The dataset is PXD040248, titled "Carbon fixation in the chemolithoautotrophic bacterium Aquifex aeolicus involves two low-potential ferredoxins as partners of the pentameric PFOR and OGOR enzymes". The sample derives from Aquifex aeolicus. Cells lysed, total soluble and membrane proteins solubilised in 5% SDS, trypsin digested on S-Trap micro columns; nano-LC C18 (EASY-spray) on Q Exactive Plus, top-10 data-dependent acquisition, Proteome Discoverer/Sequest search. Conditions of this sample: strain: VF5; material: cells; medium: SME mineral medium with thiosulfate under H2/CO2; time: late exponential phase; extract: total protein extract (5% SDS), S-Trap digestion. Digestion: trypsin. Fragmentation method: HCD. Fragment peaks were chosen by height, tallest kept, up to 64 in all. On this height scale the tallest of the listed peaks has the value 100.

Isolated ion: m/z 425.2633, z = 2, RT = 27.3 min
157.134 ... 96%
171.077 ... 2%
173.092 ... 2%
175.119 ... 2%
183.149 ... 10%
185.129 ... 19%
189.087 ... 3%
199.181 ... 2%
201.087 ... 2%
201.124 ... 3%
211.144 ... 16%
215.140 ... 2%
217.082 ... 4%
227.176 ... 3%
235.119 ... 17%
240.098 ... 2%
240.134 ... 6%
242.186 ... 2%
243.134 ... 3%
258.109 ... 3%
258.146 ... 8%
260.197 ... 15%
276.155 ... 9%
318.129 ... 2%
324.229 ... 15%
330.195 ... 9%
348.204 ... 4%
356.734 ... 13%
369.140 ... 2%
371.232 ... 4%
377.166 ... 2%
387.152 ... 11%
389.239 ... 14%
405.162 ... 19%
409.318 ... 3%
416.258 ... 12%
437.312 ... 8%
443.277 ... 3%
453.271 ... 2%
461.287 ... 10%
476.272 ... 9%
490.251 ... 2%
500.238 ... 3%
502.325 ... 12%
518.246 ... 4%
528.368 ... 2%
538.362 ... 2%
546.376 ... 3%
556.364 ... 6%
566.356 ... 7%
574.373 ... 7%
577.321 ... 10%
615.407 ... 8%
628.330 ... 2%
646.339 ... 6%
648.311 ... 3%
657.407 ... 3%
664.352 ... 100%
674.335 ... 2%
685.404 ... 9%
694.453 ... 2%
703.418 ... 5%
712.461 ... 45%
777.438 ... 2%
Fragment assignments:
m/z 276.155: y2+
m/z 389.239: y3+
m/z 502.325: y4+
m/z 615.407: y5+
m/z 712.461: y6+
m/z 356.734: y6++
m/z 235.119: b2+
m/z 348.204: b3+
m/z 461.287: b4+
m/z 574.373: b5+
m/z 703.418: b6+
m/z 258.146: y2-H2O+
m/z 371.232: y3-H2O+
m/z 694.453: y6-H2O+
m/z 330.195: b3-H2O+
m/z 443.277: b4-H2O+
m/z 556.364: b5-H2O+
m/z 685.404: b6-H2O+
m/z 546.376: a5+
m/z 416.258: precursor-H2O++
m/z 324.229: internal PII
m/z 437.312: internal PIIL
m/z 566.356: internal PIILE
Top candidate: HPIILEK, almost certain
Mods: none
Calculated monoisotopic mass: 848.5120 Da
Precursor mass error: +0.1 ppm
Explained intensity: 37%
Bonds covered: 6 of 6
Source protein: Elongation factor G (fusA, O66428)
Stretches of unproven order: none
Probable second peptide in the scan: AISTSEIK (2+), giving b2+ 185.129, y2+ 260.197, y4+ 476.272, y5+ 577.321, y6+ 664.352, y7+ 777.438